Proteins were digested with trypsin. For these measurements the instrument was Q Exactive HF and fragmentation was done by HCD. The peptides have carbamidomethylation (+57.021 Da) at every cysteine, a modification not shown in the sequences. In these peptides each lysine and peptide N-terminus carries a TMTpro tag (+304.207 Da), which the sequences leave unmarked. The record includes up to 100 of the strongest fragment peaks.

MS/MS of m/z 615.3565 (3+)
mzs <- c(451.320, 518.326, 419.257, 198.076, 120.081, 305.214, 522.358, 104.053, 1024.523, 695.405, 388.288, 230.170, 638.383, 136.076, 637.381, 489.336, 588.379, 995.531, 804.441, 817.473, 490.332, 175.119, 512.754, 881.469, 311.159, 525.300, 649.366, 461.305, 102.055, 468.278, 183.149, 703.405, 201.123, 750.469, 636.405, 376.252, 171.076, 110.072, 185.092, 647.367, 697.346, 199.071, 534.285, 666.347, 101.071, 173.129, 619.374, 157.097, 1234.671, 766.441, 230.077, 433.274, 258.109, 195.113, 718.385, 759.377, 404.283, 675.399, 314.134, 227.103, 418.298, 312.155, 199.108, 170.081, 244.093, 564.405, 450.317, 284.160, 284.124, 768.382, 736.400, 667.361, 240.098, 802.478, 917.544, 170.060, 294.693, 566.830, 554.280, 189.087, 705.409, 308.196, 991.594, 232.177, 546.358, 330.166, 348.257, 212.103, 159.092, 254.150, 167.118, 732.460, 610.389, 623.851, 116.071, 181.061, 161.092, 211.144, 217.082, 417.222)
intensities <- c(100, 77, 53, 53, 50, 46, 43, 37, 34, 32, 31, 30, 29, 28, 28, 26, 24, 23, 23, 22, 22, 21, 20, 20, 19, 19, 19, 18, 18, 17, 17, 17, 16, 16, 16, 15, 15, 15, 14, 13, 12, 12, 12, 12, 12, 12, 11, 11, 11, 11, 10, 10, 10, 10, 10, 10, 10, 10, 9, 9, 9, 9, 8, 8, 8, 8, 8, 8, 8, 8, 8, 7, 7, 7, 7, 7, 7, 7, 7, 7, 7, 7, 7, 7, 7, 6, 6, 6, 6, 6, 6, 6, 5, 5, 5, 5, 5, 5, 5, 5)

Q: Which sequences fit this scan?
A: YGLGADNVLDAK [90%]

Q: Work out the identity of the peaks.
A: 136.076 imm Y; 244.093 int GAD; 305.214 cleaved tag; 451.320 y1; 468.278 b1; 522.358 y2; 525.300 b2; 610.389 a3; 619.374 y3-H2O; 637.381 y3; 638.383 b3; 695.405 b4; 732.460 y4-H2O; 750.469 y4; 766.441 b5; 881.469 b6

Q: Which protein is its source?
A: Berberine bridge enzyme-like 26 (At5g44400, Q9FKU8), residues 202 to 213; number of other genes with the same peptide: 1.